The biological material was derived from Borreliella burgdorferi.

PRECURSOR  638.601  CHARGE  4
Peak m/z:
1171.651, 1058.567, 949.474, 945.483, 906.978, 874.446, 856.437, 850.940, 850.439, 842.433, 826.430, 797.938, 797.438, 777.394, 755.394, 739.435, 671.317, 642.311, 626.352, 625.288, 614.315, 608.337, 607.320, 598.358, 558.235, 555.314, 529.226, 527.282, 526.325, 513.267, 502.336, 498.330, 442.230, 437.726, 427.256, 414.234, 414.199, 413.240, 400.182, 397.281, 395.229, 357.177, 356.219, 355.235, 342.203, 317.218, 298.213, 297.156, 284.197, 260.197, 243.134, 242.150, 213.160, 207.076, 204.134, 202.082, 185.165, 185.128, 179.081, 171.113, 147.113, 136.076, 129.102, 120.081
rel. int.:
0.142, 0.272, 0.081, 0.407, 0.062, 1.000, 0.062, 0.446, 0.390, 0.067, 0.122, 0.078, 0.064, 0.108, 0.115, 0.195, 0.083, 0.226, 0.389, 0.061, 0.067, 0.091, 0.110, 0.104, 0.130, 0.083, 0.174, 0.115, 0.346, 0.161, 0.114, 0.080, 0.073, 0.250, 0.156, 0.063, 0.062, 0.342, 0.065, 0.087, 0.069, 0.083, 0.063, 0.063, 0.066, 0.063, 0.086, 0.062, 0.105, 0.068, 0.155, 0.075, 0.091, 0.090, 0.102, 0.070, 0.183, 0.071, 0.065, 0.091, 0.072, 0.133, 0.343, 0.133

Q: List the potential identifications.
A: IVGDGIAILPTSNELLAPC(cam)DGKIGK, near certain, 99%

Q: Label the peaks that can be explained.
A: 129.102 [y(1)-H2O] | 147.113 [y(1)] | 171.113 [GI internal] | 185.128 [IA internal] | 185.165 [a(2)] | 202.082 [SN internal] | 204.134 [y(2)] | 213.160 [b(2)] | 242.150 [GIA internal] | 243.134 [EL internal] | 298.213 [IAI internal] | 317.218 [y(3)] | 355.235 [GIAI internal] | 356.219 [ELL internal] | 357.177 [NEL internal] | 400.182 [PTSN internal] | 414.234 [a(5)] | 427.256 [ELLA internal] | 437.726 [y(8)(2+)] | 442.230 [b(5)] | 502.336 [y(5)] | 529.226 [PTSNE internal] | 555.314 [b(6)] | 558.235 [PC(cam)DGK internal] | 598.358 [a(7)] | 608.337 [b(7)-H2O] | 626.352 [b(7)] | 642.311 [PTSNEL internal] | 671.317 [PC(cam)DGKI internal] | 739.435 [b(8)] | 777.394 [y(7)] | 850.439 [y(16)(2+)] | 850.940 [y(16)(2+)+i] | 856.437 [y(8)-H2O] | 874.446 [y(8)] | 906.978 [y(17)(2+)] | 945.483 [y(9)] | 1058.567 [y(10)] | 1171.651 [y(11)]